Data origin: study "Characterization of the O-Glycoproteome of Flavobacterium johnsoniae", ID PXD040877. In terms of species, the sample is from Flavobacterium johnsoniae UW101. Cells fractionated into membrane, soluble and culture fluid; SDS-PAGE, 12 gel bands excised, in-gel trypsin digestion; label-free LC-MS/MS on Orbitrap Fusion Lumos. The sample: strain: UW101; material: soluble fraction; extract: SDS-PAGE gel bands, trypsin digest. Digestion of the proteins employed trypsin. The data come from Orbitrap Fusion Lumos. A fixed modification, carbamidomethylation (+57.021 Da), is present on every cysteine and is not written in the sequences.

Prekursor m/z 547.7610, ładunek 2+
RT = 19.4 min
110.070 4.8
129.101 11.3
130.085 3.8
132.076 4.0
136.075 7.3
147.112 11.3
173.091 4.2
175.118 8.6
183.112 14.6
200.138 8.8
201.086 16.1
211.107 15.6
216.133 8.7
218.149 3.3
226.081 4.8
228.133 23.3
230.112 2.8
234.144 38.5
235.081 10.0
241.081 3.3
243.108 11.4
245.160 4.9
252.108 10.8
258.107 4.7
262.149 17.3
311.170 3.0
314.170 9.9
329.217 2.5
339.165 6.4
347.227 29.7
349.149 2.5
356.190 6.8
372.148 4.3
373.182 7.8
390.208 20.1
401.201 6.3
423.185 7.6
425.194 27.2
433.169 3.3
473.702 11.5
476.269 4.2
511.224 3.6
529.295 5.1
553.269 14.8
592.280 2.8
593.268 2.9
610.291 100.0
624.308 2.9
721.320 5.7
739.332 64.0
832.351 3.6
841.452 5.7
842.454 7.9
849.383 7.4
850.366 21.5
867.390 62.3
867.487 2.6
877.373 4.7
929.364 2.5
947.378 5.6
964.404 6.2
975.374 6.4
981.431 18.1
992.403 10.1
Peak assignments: [(175.118, "y1 +R"), (262.149, "y2 +S"), (390.208, "y3 +Q"), (553.269, "y4 +Y"), (610.291, "y5 +G"), (739.332, "y6 +E"), (867.390, "y7 +Q"), (981.431, "y8 +N"), (228.133, "b2 +LN"), (356.190, "b3 +Q"), (373.182, "y3-NH3"), (592.280, "y5-H2O"), (593.268, "y5-NH3"), (721.320, "y6-H2O"), (849.383, "y7-H2O"), (850.366, "y7-NH3"), (425.194, "y7-H2O++"), (964.404, "y8-NH3"), (211.107, "b2-NH3"), (339.165, "b3-NH3"), (200.138, "a2"), (230.112, "internal QE-CO"), (243.108, "internal NQ"), (258.107, "internal QE"), (349.149, "internal GYQ"), (372.148, "internal NQE"), (136.075, "Imm-Y")]
Matches: {"LNQEGYQSR": "high, 99%"}
Modifications: none | Chemical formula: C45H71N15O17 | Mass error: -7.1 ppm | Bond coverage: 8 of 8 | Organism: Flavobacterium johnsoniae | Measured neutral mass: 1093.507 Da | Stretches of unproven order: none